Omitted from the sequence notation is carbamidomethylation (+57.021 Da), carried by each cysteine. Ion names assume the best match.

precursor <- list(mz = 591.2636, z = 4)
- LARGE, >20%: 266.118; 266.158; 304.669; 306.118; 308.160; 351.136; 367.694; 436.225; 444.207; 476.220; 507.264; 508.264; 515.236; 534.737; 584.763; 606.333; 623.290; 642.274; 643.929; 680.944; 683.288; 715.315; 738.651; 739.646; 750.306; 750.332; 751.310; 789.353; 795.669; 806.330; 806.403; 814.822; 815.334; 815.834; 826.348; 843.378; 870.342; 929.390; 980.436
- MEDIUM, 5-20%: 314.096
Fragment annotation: 444.207 is y3+ +CHK | 515.236 is y4+ +A | 715.315 is y6+ +EA | 843.378 is y7+ +Q | 980.436 is y8+ +H | 584.763 is y10++ +TS | 642.274 is y11++ +D | 750.306 is y13++ +TD | 814.822 is y14++ +E | 750.332 is y20+++ | 436.225 is b4+ | 507.264 is b5+ +A | 606.333 is b6+ +V | 367.694 is b7++ +Q | 266.158 is y2-H2O+ | 826.348 is y7-NH3+ | 806.330 is y14-NH3++ | 870.342 is y15-NH3++ | 683.288 is b13-NH3++
Candidate: LQGHAVQETDDTSHQEAACHK [99%]
PTMs: only the fixed ones; Explained intensity: 56%; Bonds covered: 13 of 20; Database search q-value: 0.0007; Protein match: Alpha-1-antiproteinase (SERPINA1, P34955); Position in protein: 27-47; Organism: Bos taurus; Termini: one end was not made by the enzyme

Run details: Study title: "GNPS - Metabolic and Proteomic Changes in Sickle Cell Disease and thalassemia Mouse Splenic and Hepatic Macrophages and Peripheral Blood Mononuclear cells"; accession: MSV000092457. The specimen is from Mus musculus. The study asks how macrophage metabolism and proteome are reprogrammed in two mouse models of beta-globin disorders: Berkeley sickle cell mice (Berk-ss) and beta-thalassemia mice (Hbbth3/+). Both are compared with background C57BL6/J mice. Spleen macrophages, liver macrophages and peripheral blood mononuclear cells were profiled by metabolomics and proteomics. Recorded for this sample: material: spleen macrophages; health: beta-thalassemia; genotype: Hbbth3/+ (heterozygous beta1/beta2 globin deletion). Peptides were produced with trypsin as the protease. The spectra were recorded on timsTOF Pro 2.